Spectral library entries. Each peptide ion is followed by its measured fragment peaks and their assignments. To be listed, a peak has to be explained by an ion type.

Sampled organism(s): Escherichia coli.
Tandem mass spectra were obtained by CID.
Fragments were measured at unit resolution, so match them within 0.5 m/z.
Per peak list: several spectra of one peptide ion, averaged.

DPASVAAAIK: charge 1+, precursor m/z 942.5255
• 473.3=5 "y5"
• 594.3=6 "b7-18"
• 612.3=15 "b7"
• 613.4=5 "b7 iso1"
• 659.4=6 "y7"
• 665.3=12 "b8-18"
• 666.3=3 "b8-18 iso1"
• 683.3=52 "b8"
• 684.4=15 "b8 iso1"
• 778.3=9 "b9-18"
• 779.4=4 "b9-18 iso1"
• 796.4=24 "b9"
• 797.3=10 "b9 iso1"
• 827.5=100 "y9"
• 828.5=34 "y9 iso1"
• 924.6=13 "p-18"
• 925.5=15 "p-17"
How sure: 0.99

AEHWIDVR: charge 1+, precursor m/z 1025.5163
• 524.2=12 "b4"
• 525.2=1 "b4 iso1"
• 637.4=13 "b5"
• 688.4=3 "y5"
• 752.4=19 "b6"
• 753.4=4 "b6 iso1"
• 825.5=100 "y6"
• 826.5=19 "y6 iso1"
• 851.3=33 "b7"
• 852.3=5 "b7 iso1"
How sure: 0.99

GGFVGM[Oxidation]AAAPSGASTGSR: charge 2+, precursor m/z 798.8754
• 489.3=1 "y5-18"
• 507.2=6 "y5"
• 547.3=7 "b6-18"
• 618.3=11 "y7-17 or b7-18"
• 635.3=8 "y7"
• 636.1=13 "b7"
• 668.4=9 "y15^2+"
• 689.2=16 "b8-18"
• 707.3=28 "b8"
• 708.2=13 "b8 iso1"
• 722.2=6 "y8"
• 778.1=73 "b9"
• 779.1=28 "b9 iso1"
• 819.3=100 "y9"
• 820.3=34 "y9 iso1"
• 890.4=86 "y10"
• 891.4=29 "y10 iso1"
• 961.4=48 "y11"
• 962.4=16 "b11"
• 963.3=7 "b11 iso1"
• 1032.4=19 "y12"
• 1090.3=7 "b13"
• 1236.6=19 "y14"
How sure: 0.99

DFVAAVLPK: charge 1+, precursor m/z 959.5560
• 357.3=16 "y3"
• 486.1=9 "b5-18"
• 504.2=47 "b5"
• 505.2=8 "b5 iso1"
• 575.3=9 "a6"
• 585.2=11 "b6-18"
• 603.2=100 "b6"
• 604.2=21 "b6 iso1"
• 698.3=11 "b7-18"
• 699.3=3 "b7-18 iso1"
• 716.3=52 "b7"
• 717.3=13 "b7 iso1"
• 844.4=15 "y8"
• 845.5=5 "y8 iso1"
How sure: 0.99

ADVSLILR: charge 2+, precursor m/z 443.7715
• 187.1=8 "b2"
• 268.2=2 "b3-18"
• 286.2=15 "b3"
• 288.3=20 "y2"
• 350.9=21 "y6^2+"
• 355.3=12 "b4-18"
• 373.2=11 "b4"
• 401.3=54 "y3"
• 402.3=5 "y3 iso1"
• 408.4=2 "y7^2+"
• 468.2=17 "b5-18"
• 469.2=2 "b5-18 iso1"
• 486.2=24 "b5"
• 487.2=3 "b5 iso1"
• 514.3=45 "y4"
• 515.3=7 "y4 iso1"
• 581.4=6 "b6-18"
• 583.4=2 "y5-18"
• 599.3=16 "b6"
• 600.4=3 "b6 iso1"
• 601.4=100 "y5"
• 602.4=15 "y5 iso1"
• 684.5=2 "a7"
• 700.5=47 "y6"
• 701.5=8 "y6 iso1"
• 712.5=13 "b7"
• 713.4=2 "b7 iso1"
How sure: 0.99